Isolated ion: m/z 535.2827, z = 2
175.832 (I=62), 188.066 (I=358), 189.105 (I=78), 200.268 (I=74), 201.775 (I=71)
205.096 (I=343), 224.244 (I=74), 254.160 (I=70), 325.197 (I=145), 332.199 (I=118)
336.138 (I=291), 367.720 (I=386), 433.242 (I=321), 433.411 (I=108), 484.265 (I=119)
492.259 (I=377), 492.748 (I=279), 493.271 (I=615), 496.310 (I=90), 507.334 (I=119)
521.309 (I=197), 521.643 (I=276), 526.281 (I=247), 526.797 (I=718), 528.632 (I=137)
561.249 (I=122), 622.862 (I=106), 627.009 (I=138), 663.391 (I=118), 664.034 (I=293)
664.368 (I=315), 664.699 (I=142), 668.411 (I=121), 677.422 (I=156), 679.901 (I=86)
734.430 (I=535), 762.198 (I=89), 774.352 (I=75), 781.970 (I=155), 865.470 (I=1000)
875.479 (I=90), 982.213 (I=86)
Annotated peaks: y1 (205.10); y2 (336.14); b2 (254.16); b3 (325.20); b6 (663.39); b6^2+ (332.20); b7 (734.43); b7^2+ (367.72); b8 (865.47); b8^2+ (433.24); prec-18^2+ (526.28)
Rank 1: RPAPIQAMW
Posterior probability: 0.98
Elemental formula: C49H76N14O11S
Share of listed intensity explained: 38%
Bonds covered: 5 of 8
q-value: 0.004
Organism: Homo sapiens
Measured neutral mass: 1068.551 Da

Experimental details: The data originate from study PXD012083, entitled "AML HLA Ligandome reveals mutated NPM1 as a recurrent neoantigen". The sample was obtained from Homo sapiens. The study profiles HLA class I and class II (HLA-DR) ligandomes of primary acute myeloid leukemia tumor samples and two AML cell lines to look for endogenous neoantigens from recurrent shared mutations such as NPM1. Thirteen patient PBMC samples were each measured three times with complementary acquisition methods on an Orbitrap Elite, and the cell lines were measured on a Fusion Lumos. Sample conditions: material: peripheral blood mononuclear cells; clinical group: acute myeloid leukemia; extract: HLA-bound peptides (immunoprecipitation). These peptides were analyzed without prior protease digestion. Spectra were acquired by CID fragmentation.